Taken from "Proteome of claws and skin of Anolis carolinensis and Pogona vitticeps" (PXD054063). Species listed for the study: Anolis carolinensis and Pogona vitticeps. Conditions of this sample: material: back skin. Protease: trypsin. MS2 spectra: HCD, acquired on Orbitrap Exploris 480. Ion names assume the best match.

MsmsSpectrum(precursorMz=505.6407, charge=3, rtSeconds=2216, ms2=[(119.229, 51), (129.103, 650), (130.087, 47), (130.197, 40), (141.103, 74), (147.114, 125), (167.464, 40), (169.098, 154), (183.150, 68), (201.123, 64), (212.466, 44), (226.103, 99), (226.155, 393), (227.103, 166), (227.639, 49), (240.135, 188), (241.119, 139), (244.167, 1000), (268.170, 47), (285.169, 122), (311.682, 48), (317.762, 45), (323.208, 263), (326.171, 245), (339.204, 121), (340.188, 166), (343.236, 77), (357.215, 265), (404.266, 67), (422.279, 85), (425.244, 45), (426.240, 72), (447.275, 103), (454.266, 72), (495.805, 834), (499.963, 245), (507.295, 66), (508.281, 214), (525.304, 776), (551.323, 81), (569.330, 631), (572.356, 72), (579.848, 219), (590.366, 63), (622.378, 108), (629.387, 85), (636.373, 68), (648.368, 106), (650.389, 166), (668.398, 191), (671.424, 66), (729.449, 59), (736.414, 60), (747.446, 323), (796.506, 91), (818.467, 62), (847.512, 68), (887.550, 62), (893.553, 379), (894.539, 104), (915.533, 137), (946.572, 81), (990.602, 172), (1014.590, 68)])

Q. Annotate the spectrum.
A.
y1: 147.11
y2: 244.17
y3: 343.24
y5: 569.33
y5^2: 285.17
y6: 668.40
y7: 796.51
y8: 893.55
y8^2: 447.28
y9: 990.60
y9^2: 495.81
y11^2: 579.85
y12^2: 629.39
b3: 357.22
b4: 454.27
b4^2: 227.64
b5: 525.30
b6^2: 311.68
b8: 847.51
b9: 946.57
b12^2: 636.37
y1-18: 129.10
y1-17: 130.09
y2-18: 226.16
y5-18: 551.32
y6-18: 650.39
b2-18: 240.14
b2-17: 241.12
b3-18: 339.20
b3-17: 340.19
b5-18: 507.30
b5-17: 508.28
p-17^3: 499.96
int PA-28: 141.10
int PA: 169.10
int PE: 227.10
int PPK: 323.21
int EVP: 326.17
int PPKV: 422.28
int VPEV: 425.24
int PAPPKV: 590.37

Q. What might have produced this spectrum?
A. KEVPAPPKVPEVPK, 99%

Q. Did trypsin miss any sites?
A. 2 altogether: after K1 and K8.

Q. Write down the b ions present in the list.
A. b3, b4, b5, b6, b8, b9 and b12.